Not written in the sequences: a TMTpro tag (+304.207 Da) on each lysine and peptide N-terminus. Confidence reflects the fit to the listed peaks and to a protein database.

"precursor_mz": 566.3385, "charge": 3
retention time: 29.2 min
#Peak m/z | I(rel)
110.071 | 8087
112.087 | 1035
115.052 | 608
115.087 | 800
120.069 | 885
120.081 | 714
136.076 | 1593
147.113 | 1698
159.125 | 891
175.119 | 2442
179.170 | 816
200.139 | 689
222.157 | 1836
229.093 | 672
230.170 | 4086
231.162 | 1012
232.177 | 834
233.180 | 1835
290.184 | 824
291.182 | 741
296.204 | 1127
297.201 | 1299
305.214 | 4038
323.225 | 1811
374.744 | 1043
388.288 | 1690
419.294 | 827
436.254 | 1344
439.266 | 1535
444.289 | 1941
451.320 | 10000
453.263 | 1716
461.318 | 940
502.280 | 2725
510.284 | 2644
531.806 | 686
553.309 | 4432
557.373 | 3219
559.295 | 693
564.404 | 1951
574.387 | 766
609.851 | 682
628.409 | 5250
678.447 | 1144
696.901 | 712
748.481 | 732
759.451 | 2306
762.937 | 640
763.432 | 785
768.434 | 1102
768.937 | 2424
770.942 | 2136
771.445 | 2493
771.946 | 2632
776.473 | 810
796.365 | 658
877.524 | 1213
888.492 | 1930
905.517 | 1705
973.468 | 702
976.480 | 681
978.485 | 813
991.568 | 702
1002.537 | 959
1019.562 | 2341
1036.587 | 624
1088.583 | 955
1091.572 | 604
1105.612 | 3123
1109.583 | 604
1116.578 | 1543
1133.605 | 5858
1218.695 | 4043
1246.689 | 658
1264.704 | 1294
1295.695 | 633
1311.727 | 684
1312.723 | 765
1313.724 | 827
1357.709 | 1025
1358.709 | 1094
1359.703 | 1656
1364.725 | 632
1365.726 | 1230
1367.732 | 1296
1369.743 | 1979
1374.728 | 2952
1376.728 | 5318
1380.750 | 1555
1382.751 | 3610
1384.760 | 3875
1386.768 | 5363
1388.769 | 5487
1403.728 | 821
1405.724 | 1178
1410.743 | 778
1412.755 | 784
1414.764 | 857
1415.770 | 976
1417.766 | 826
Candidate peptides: {"RLAMENNIK": 0.99}
Precursor error: -0.8 ppm
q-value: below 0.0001
Precursor neutral mass: 1695.994 Da
Order not fixed by the main ion series: L2-A3
Peak assignments: {"112.087": "imm(R-NH3)", "231.162": "b1++", "305.214": "whole tag", "323.225": "b3++", "451.320": "y1+", "453.263": "b5++", "461.318": "b1+", "510.284": "b6++", "553.309": "y7-H2O++", "557.373": "b2-NH3+", "564.404": "y2+", "609.851": "y8-H2O++", "628.409": "b3-NH3+", "678.447": "y3+", "748.481": "a4+", "759.451": "b4-NH3+", "776.473": "b4+", "877.524": "a5+", "888.492": "b5-NH3+", "905.517": "b5+", "991.568": "a6+", "1002.537": "b6-NH3+", "1019.562": "b6+", "1105.612": "a7+", "1116.578": "b7-NH3+", "1133.605": "b7+", "1218.695": "a8+", "1246.689": "b8+"}

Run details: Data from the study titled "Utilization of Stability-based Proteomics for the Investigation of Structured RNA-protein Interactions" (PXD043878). Source species: Homo sapiens. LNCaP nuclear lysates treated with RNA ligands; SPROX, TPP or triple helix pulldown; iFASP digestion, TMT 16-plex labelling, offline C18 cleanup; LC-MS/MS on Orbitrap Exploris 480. Conditions of this sample: strain: LNCaP; material: nuclear lysate. Cleaved with trypsin. The peptide ions were fragmented by HCD; the mass spectrometer was Orbitrap Exploris 480.